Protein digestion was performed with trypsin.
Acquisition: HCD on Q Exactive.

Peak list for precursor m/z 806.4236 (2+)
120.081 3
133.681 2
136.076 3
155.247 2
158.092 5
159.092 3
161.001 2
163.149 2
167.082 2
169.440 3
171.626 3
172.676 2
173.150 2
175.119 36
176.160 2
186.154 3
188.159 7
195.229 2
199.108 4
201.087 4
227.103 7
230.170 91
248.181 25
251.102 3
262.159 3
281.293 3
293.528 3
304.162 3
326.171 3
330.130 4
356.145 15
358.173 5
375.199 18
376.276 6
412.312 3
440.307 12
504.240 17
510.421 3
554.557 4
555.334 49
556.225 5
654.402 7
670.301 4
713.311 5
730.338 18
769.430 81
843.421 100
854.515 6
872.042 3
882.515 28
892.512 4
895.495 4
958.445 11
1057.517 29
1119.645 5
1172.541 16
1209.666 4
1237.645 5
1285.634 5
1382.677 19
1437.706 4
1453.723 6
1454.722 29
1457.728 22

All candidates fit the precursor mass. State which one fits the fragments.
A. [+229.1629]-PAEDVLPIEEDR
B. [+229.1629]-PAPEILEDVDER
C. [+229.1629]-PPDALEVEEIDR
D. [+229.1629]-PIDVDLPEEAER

[+229.1629]-PIDVDLPEEAER, choice D.

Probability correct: 99%
Annotation: y1 175.119, y2 304.162, y3 375.199, y4 504.240, y6 730.338, y7 843.421, y8 958.445, y9 1057.517, y10 1172.541, y11 1285.634, b2 440.307, b3 555.334, b4 654.402, b5 769.430, b6 882.515, b9 1237.645, y1-17 158.092, y3-17 358.173, y6-17 713.311, a2 412.312, a6 854.515, int(PE-28) 199.108, int(EA) 201.087, int(PE) 227.103, int(DLP) 326.171, int(DVD) 330.130, int(PEE) 356.145, int(PEEAE) 556.225, intact tag 230.170